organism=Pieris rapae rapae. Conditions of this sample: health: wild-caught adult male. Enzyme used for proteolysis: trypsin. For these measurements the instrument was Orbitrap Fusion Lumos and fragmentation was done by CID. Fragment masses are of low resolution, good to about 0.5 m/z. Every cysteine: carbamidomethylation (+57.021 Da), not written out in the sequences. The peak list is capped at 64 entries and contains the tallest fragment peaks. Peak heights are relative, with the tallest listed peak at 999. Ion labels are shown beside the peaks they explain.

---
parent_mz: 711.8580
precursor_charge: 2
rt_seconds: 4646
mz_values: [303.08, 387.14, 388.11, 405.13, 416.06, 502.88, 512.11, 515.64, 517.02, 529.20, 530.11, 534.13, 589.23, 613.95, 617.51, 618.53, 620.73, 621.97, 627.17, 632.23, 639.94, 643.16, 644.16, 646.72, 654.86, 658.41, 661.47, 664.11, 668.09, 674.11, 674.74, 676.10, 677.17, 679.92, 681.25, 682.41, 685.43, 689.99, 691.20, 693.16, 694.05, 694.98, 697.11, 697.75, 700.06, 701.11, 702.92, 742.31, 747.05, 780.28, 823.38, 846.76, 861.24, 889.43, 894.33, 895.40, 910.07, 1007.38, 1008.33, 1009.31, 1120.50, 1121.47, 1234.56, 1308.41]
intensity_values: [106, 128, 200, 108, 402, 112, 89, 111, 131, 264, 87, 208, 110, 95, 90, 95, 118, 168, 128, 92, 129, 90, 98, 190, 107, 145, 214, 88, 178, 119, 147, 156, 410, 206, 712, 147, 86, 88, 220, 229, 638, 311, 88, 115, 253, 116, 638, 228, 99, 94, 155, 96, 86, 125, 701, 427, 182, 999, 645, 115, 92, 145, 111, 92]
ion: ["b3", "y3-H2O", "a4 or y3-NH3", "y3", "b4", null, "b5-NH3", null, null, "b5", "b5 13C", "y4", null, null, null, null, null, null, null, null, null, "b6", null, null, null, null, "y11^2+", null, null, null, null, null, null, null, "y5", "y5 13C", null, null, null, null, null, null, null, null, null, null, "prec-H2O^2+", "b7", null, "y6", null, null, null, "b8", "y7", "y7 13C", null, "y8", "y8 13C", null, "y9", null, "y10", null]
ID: TSNILNVFEEEK (prob. 99%)
Modifications: none; Molecular formula: C62H99N15O23; Calculated monoisotopic mass: 1421.7038 Da; Backbone bonds with an ion: 9 of 11; From protein: Uncharacterized protein (A0A220K8M7); Protein positions: 91-102; Observed mass: 1421.701 Da; Order not shown by the fragments: E10-K12